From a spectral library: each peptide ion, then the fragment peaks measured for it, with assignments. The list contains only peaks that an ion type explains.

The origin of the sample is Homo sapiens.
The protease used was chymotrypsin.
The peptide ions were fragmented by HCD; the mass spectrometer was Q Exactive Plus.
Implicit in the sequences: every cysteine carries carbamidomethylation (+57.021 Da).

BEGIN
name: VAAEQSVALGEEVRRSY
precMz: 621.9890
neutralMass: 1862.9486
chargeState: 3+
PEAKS
101.071   8 <imm Q>
102.055   7 <imm E>
115.087   6 <internal AA-CO>
136.075   14 <imm Y>
143.081   6 <internal AA>
143.118   45 <a2>
171.112   57 <b2>
173.092   10 <internal AE-CO>
201.087   13 <internal AE>
242.149   16 <b3>
498.248   8 <y8^2+>
554.791   9 <y9^2+>
590.308   23 <y10^2+>
639.844   19 <y11^2+>
683.359   61 <y12^2+>
738.382   7 <b8-H2O>
738.877   17 <y13-NH3^2+>
747.388   56 <y13^2+>
802.903   12 <y14-H2O^2+>
811.909   37 <y14^2+>
847.427   100 <y15^2+>
882.946   52 <y16^2+>
END
Reliability: confident, 99%